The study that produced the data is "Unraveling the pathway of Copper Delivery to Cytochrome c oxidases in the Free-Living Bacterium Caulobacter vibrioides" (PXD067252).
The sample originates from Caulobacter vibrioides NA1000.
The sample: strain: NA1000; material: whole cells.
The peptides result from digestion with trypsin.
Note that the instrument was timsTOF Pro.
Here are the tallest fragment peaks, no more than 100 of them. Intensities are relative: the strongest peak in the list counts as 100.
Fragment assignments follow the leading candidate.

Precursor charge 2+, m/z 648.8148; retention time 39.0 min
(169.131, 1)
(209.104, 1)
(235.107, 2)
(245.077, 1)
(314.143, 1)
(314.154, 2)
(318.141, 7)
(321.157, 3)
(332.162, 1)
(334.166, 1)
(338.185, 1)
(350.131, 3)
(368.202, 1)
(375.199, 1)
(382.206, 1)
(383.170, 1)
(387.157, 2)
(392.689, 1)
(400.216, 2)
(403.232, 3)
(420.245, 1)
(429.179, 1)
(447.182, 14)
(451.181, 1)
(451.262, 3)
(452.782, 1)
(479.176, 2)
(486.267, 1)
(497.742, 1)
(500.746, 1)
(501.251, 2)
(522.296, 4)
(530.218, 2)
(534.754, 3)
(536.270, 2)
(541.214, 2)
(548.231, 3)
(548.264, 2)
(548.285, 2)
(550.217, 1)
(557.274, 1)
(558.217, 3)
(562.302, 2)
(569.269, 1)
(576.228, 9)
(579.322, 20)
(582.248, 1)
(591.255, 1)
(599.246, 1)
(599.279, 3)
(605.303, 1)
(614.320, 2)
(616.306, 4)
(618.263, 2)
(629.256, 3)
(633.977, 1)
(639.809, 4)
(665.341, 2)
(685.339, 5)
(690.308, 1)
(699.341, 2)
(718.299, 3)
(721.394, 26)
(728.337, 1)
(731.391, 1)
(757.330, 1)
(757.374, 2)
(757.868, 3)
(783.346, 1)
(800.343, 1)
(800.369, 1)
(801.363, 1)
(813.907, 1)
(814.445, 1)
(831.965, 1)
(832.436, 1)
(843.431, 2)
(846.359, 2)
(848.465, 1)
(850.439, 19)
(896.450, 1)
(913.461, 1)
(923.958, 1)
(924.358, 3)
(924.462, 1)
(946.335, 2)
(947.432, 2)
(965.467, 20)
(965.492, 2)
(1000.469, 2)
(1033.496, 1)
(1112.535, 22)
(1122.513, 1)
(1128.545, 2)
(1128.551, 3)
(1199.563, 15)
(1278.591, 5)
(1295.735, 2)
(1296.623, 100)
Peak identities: 338.185 (y2), 451.262 (y3), 522.296 (y4), 579.322 (y5), 721.394 (y7), 850.439 (y8), 965.467 (y9), 1112.535 (y10), 1199.563 (y11), 332.162 (b3), 447.182 (b4), 576.228 (b5), 718.299 (b7), 846.359 (b9), 1122.513 (b11), 321.157 (y2-NH3), 562.302 (y5-NH3), 832.436 (y8-H2O), 548.264 (y10-NH3++), 314.154 (b3-H2O), 429.179 (b4-H2O), 558.217 (b5-H2O), 629.256 (b6-H2O), 548.231 (a5), 690.308 (a7), 639.809 (prec-H2O++), 1296.623 (prec), 235.107 (int. SF), 245.077 (int. DE), 350.131 (int. SFD), 479.176 (int. SFDE)
Interpretation: PSFDEAAGALYR - secure
Calculated monoisotopic mass: 1295.6146 Da; Error: +0.3 ppm; Share of listed intensity explained: 71%; Bonds covered: 10 of 11; Cleavage: one end was not made by the enzyme; Order taken from the database: none